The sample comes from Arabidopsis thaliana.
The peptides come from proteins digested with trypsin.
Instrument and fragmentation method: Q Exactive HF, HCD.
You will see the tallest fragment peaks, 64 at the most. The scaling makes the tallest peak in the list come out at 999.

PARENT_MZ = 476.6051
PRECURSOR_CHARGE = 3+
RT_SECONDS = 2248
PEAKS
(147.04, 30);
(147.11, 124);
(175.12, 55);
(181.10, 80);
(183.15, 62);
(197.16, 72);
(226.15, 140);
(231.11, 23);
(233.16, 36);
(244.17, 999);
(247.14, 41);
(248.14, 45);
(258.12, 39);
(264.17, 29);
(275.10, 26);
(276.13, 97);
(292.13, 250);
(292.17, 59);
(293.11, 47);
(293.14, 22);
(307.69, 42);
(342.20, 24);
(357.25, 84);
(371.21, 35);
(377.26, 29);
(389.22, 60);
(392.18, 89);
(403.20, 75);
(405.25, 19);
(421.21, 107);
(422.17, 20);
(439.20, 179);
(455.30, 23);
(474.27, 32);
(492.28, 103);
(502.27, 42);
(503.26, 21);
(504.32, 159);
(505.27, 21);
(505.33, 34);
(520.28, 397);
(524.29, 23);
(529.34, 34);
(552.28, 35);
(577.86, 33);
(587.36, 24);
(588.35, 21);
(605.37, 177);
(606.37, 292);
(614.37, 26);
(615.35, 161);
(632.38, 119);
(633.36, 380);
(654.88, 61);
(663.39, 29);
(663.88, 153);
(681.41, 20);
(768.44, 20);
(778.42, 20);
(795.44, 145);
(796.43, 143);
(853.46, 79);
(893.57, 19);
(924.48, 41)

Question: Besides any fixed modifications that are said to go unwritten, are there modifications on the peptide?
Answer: Nope.

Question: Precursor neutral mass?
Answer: 1426.793 Da [(m/z − 1.00728) × 3].

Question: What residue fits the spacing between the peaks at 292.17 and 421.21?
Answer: Delta = 129.04; match: glutamate (E) (residue mass 129.04).

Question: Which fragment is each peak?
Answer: 244.17 [y2], 520.28 [b4], 633.36 [b5], 292.13 [internal-YQ], 439.20 [internal-YQF], 605.37 [a5], 615.35 [b5-H2O], 504.32 [y4], 795.44 [y6], 796.43 [b6], 226.15 [y2-H2O], 147.11 [y1], 632.38 [y5], 421.21 [b3], 492.28 [a4], 276.13 [internal-QF], 392.18 [internal-YEV], 357.25 [y3], 403.20 [b3-H2O], 389.22 [internal-QFI], 292.17 [b2], 293.11 [internal-YE], 248.14 [internal-QF-CO], 502.27 [b4-H2O], 924.48 [b7], 552.28 [internal-IYQF], 264.17 [a2], 275.10 [internal-YE-H2O], 342.20 [internal-EVI], 505.27 [internal-YEVI], 778.42 [b6-H2O]

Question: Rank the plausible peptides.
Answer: KYEVIYQFIPK [99%]